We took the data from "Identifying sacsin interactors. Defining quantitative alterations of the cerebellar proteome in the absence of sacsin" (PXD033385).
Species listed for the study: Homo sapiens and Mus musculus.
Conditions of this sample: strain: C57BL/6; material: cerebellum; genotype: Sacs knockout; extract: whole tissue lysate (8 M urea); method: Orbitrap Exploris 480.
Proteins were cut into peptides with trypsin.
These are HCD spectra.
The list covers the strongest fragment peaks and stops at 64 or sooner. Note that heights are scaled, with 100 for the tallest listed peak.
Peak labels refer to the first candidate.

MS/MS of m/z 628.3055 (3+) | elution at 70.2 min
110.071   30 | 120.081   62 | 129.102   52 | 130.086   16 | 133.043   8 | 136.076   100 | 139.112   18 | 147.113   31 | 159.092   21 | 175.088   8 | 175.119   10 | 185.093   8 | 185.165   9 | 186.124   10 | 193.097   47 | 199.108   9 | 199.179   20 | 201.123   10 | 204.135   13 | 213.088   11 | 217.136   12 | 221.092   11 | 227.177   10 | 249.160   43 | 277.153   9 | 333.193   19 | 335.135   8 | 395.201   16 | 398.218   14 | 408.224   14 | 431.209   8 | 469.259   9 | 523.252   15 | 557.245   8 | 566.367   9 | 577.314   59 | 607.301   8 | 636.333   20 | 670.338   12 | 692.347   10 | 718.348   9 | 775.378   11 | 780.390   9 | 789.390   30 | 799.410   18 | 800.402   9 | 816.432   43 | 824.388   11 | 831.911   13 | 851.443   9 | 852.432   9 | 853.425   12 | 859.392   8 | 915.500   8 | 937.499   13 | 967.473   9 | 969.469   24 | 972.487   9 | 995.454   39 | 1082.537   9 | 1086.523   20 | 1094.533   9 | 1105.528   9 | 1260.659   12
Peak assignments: 147.11: y1 | 333.19: y2 | 577.31: y4 | 692.35: y5 | 789.39: y6 | 395.20: y6 2+ | 718.35: y11 2+ | 831.91: y13 2+ | 221.09: b2 | 335.14: b3 | 995.45: b8 | 1094.53: b9 | 129.10: y1-H2O | 130.09: y1-NH3 | 193.10: a2 | 185.09: int(PD-CO) | 213.09: int(PD) | 431.21: int(PFW) | 120.08: immonium F | 136.08: immonium Y | 159.09: immonium W
Rank 1: GYNLFRDEVPDPFWK
Posterior probability: 0.99
Molecular formula: C90H123N21O24 | Share of listed intensity explained: 50% | Species: Mus musculus | Observed mass: 1881.895 Da | Peptide ends: one end was not made by the enzyme